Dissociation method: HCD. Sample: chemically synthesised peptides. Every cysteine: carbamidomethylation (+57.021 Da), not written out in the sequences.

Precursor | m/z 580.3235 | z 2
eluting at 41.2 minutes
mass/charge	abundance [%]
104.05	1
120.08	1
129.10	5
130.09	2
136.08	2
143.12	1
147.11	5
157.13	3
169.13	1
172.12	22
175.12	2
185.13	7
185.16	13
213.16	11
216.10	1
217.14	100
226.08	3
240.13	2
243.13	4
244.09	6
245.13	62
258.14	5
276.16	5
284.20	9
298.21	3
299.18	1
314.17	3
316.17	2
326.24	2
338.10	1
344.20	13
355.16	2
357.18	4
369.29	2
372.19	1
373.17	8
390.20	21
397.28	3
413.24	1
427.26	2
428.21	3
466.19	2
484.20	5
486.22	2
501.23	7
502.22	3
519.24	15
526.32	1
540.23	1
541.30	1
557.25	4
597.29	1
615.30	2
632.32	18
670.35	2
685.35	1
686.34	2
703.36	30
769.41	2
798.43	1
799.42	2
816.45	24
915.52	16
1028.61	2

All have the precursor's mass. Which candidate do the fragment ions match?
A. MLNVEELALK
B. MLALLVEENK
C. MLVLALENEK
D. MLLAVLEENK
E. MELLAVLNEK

MLVLALENEK, choice C.

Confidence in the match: 99%
Peak identities: a2 = 217.14, b2 = 245.13, y6 = 703.36, y7 = 816.45, y3 = 390.20, y5 = 632.32, y8 = 915.52, y4 = 519.24, b3 = 344.20, int. LV-28 = 185.16, int. LV = 213.16, int. VLA = 284.20, y3-17 = 373.17, int. LA = 185.13, y4-18 = 501.23, int. EN = 244.09, y2-18 = 258.14, y1 = 147.11, y1-18 = 129.10, y2 = 276.16, int. LE = 243.13, int. LEN = 357.18, int. LAL = 298.21, y4-17 = 502.22, int. LA-28 = 157.13, int. ALE = 314.17, int. LVLA = 397.28, int. EN-18 = 226.08, int. ALEN = 428.21, y9 = 1028.61, int. LALE = 427.26, int. LENE = 486.22, y6-17 = 686.34, y1-17 = 130.09, y5-17 = 615.30, int. LVL = 326.24, y7-17 = 799.42, int. EN-28 = 216.10, y6-18 = 685.35, y7-18 = 798.43, immonium M = 104.05, y3-18 = 372.19